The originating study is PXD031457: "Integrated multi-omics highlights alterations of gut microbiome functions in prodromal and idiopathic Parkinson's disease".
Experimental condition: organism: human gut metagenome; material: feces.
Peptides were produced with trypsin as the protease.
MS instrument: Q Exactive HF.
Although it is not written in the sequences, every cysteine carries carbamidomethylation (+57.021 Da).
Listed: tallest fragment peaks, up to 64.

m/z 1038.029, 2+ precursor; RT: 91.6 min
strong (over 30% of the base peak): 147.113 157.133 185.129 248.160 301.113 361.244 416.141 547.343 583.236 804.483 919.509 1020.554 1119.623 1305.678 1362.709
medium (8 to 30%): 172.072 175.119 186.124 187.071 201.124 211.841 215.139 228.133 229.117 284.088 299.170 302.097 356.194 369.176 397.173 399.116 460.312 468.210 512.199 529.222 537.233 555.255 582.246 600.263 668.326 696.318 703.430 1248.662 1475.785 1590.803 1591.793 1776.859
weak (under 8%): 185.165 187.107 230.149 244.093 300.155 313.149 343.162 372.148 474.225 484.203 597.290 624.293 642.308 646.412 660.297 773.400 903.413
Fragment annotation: y1 = 147.113 | a2 = 157.133 | internal NG = 172.072 | b2 = 185.129 | internal GE = 187.071 | internal VS = 187.107 | internal VT = 201.124 | internal LT = 215.139 | internal IN = 228.133 | internal DL = 229.117 | y2-H2O = 230.149 | internal GGE = 244.093 | y2 = 248.160 | internal GED-H2O = 284.088 | b3 = 299.170 | internal NGE = 301.113 | internal GED = 302.097 | internal DLGG = 343.162 | b4 = 356.194 | y3 = 361.244 | internal NGED = 416.141 | y4 = 460.312 | b5-NH3 = 468.210 | y5 = 547.343 | b6-H2O = 582.246 | b6-NH3 = 583.236 | b6 = 600.263 | y6 = 646.412 | b7-NH3 = 696.318 | y7 = 703.430 | y8 = 804.483 | y9 = 919.509 | y10 = 1020.554 | y11 = 1119.623 | y12 = 1248.662 | y13 = 1305.678 | y14 = 1362.709 | y15 = 1475.785 | y16 = 1590.803 | y16 isotope = 1591.793 | y18 = 1776.859
Peptide: AINGEDLGGEVTDTGVSVLTK, 99%
Formula: C87H147N23O35; Calculated monoisotopic mass: 2074.0430 Da; Bond coverage: 19 of 20; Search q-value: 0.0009; Precursor neutral mass: 2074.043 Da; Residues whose order the peaks leave open: A1-I2